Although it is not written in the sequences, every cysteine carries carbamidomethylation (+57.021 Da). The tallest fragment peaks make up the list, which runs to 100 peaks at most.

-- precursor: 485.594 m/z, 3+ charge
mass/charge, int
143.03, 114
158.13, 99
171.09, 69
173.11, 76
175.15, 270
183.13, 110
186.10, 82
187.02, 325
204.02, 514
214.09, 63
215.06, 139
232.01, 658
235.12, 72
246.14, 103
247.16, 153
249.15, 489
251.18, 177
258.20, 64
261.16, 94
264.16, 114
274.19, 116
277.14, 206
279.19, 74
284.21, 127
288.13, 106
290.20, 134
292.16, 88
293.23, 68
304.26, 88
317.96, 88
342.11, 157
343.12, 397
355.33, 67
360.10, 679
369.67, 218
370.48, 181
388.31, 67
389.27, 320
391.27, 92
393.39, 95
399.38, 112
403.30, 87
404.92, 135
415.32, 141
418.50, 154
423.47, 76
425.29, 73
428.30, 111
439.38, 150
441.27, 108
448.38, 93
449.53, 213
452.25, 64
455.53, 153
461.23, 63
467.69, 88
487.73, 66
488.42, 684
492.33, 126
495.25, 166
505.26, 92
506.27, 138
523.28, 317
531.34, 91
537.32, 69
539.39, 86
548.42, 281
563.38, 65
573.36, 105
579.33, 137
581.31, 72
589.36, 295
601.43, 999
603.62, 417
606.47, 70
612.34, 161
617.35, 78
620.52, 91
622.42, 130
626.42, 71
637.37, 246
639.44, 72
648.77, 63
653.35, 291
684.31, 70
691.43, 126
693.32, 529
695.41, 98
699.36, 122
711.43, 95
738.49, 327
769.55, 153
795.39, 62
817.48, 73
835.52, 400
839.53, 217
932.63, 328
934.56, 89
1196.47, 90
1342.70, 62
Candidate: CAQYPPHLVTLR (0.99)
Modifications: only the fixed ones; Calculated monoisotopic mass: 1453.7500 Da; Explained intensity: 46%; Cleavages seen: 10 of 11; Order not shown by the fragments: C1-A2
Ions assigned: y1 175.15 | y2 288.13 | y3 389.27 | y4 488.42 | y5 601.43 | y6 738.49 | y6(2+) 369.67 | y6(3+) 247.16 | y7 835.52 | y7(2+) 418.50 | y7(3+) 279.19 | y8 932.63 | y9(2+) 548.42 | y10(2+) 612.34 | b2 232.01 | b3 360.10 | b4 523.28 | y1-17 158.13 | y7-18 817.48 | y9-18(2+) 539.39 | b2-18 214.09 | b3-18 342.11 | b3-17 343.12 | b4-18 505.26 | b6-18 699.36 | a2 204.02 | a4 495.25

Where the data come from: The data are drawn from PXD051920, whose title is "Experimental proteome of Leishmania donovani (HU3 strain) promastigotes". This sample is of Leishmania donovani origin. Proteolysis: trypsin. Spectra were acquired on LTQ Orbitrap Velos. Fragment tolerance: 0.5 m/z.